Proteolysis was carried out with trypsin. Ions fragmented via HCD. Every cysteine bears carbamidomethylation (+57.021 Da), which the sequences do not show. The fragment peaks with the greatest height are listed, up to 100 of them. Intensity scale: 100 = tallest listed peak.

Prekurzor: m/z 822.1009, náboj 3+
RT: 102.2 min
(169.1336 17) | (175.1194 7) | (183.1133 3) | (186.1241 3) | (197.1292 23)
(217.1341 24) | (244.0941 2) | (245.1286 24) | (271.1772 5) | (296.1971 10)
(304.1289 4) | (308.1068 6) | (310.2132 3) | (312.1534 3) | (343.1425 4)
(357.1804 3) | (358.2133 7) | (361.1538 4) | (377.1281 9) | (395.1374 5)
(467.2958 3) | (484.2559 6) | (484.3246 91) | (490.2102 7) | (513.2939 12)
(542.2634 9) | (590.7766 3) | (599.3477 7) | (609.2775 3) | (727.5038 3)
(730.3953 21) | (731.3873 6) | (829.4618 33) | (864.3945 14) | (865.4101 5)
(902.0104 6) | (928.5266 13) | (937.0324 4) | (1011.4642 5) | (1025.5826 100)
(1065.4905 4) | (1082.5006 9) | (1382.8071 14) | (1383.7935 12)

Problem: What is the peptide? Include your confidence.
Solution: FCSILGADFAPFLPVVMDPVLR
Match confidence: very strong

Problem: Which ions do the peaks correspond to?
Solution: 169.13 [internal-PV-CO]; 175.12 [y1]; 197.13 [internal-PV]; 217.13 [internal-PF-CO]; 244.09 [internal-GAD]; 245.13 [internal-PF]; 271.18 [y2-NH3]; 296.20 [internal-PVV]; 308.11 [b2]; 310.21 [internal-LPV]; 312.15 [internal-DPV]; 343.14 [internal-CSI-H2O]; 357.18 [internal-LGAD]; 358.21 [internal-PFL]; 361.15 [internal-CSI]; 377.13 [b3-H2O]; 395.14 [b3]; 467.30 [y4-NH3]; 484.32 [y4]; 490.21 [b4-H2O]; 513.29 [y9++]; 542.26 [internal-PVVMD]; 599.35 [y5]; 730.40 [y6]; 829.46 [y7]; 864.39 [b8]; 928.53 [y8]; 1011.46 [b9]; 1025.58 [y9]; 1082.50 [b10]

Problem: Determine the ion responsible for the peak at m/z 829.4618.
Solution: Ion y7 is the peak at m/z 829.4618: the last 7 residues (VMDPVLR), charge 1+.